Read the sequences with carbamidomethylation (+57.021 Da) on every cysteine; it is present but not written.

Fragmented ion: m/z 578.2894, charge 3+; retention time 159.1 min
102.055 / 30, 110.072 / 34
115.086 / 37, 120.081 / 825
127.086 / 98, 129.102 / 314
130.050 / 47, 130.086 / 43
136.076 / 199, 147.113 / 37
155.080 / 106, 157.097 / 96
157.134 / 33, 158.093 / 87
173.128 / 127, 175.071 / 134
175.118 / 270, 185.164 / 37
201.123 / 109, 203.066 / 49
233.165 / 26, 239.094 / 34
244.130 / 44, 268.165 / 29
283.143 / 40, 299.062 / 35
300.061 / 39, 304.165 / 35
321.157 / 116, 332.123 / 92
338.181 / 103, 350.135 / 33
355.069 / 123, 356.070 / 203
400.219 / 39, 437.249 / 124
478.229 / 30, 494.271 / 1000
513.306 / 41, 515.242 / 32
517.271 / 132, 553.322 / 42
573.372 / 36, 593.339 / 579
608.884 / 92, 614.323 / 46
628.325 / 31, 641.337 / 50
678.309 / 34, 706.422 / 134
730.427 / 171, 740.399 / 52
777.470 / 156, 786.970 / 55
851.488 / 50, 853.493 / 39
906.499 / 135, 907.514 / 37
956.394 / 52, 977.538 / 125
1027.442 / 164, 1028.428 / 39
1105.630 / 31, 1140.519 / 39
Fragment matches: 494.27 -> y4+, 120.08 -> immonium F, 593.34 -> y5+, 129.10 -> internal VG-CO, 175.12 -> y1+, 136.08 -> immonium Y, 1027.44 -> b9+, 777.47 -> y7+, 906.50 -> y8+, 175.07 -> a2+, 706.42 -> y6+, 977.54 -> y9+, 437.25 -> y3+, 321.16 -> y2-NH3+, 338.18 -> y2+, 157.10 -> internal VG, 332.12 -> b3-H2O+, 158.09 -> y1-NH3+, 956.39 -> b8+, 203.07 -> b2+, 244.13 -> internal DK, 553.32 -> y10++, 1140.52 -> b10+, 400.22 -> internal KAEA, 350.14 -> b3+, 1105.63 -> y10+, 478.23 -> internal YDKA, 102.06 -> immonium E
Top candidate: DSFYDKAEALVGVYR, probability 99%
Molecular formula: C79H117N19O25 | Theoretical neutral mass: 1731.8468 Da | Matched intensity: 70% | Bond coverage: 12 of 14 | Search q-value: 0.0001 | Measured neutral mass: 1731.846 Da

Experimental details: For digestion, trypsin was used. The instrument was Q Exactive.